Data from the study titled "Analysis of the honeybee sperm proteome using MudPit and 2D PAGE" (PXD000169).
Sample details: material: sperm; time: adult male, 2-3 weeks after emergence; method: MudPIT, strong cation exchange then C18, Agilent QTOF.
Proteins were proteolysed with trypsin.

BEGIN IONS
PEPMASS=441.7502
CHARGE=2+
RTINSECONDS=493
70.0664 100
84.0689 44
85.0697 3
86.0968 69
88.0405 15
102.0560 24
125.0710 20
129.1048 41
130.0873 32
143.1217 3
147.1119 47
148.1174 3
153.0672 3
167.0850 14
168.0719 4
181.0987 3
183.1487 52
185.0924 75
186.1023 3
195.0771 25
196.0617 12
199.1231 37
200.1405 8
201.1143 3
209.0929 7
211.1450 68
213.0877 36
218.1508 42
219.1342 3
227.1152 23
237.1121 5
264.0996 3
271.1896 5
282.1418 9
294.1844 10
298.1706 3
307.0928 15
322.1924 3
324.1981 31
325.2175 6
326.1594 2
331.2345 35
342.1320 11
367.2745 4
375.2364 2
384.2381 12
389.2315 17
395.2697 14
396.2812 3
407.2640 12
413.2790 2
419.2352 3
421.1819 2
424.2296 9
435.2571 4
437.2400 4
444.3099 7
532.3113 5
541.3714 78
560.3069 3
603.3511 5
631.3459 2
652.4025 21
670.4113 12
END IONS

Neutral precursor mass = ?
Applying (m/z − 1.00728) × 2 yields 881.486 Da.

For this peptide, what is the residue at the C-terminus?
Lysine (K)

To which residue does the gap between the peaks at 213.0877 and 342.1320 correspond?
Gap 129.0443: glutamate (E), residue mass 129.0426.

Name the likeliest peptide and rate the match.
DPEPLLAK
Certainty: 0.99

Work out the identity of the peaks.
70.07 Imm-P, 541.37 y(5), 185.09 a(2), 86.10 Imm-L/I, 211.15 internal PL, 183.15 internal PL-CO, 147.11 y(1), 218.15 y(2), 129.10 y(1)-H2O, 213.09 b(2), 331.23 y(3), 130.09 y(1)-NH3, 195.08 b(2)-H2O, 102.06 Imm-E, 652.40 y(6)-H2O, 88.04 a(1), 395.27 internal PLLA, 670.41 y(6), 384.24 y(7)²⁺, 342.13 b(3), 200.14 y(2)-H2O, 271.19 y(5)²⁺, 437.24 internal PEPL, 148.12 y(1) 13C, 375.24 y(7)-H2O²⁺

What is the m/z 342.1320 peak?
The m/z 342.1320 peak is b(3), meaning the first 3 residues (DPE), charge 1+.